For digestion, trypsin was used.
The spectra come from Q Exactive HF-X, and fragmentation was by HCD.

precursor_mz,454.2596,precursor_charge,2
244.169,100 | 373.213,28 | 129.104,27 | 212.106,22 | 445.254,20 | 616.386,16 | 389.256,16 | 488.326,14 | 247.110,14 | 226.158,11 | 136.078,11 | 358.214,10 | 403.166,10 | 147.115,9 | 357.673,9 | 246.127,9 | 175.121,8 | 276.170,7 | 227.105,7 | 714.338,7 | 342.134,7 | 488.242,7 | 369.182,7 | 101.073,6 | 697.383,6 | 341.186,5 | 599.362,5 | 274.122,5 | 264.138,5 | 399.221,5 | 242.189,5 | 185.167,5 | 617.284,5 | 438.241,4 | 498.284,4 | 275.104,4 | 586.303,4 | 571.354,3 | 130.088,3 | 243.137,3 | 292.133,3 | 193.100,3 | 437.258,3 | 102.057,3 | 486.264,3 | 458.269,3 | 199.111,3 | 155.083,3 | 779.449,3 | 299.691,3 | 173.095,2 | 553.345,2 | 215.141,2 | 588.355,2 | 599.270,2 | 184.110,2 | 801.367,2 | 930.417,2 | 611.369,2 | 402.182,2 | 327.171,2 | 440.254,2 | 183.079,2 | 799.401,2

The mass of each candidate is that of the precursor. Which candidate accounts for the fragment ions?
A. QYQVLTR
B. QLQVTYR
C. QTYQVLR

QYQVLTR, listed as A.

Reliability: confident
Peaks accounted for: 175.121: y1+; 276.170: y2+; 389.256: y3+; 488.326: y4+; 616.386: y5+; 779.449: y6+; 292.133: b2+; 599.362: y5-NH3+; 299.691: y5-H2O++; 274.122: b2-H2O+; 275.104: b2-NH3+; 402.182: b3-H2O+; 403.166: b3-NH3+; 101.073: a1+; 264.138: a2+; 445.254: p-H2O++; 136.078: immonium Y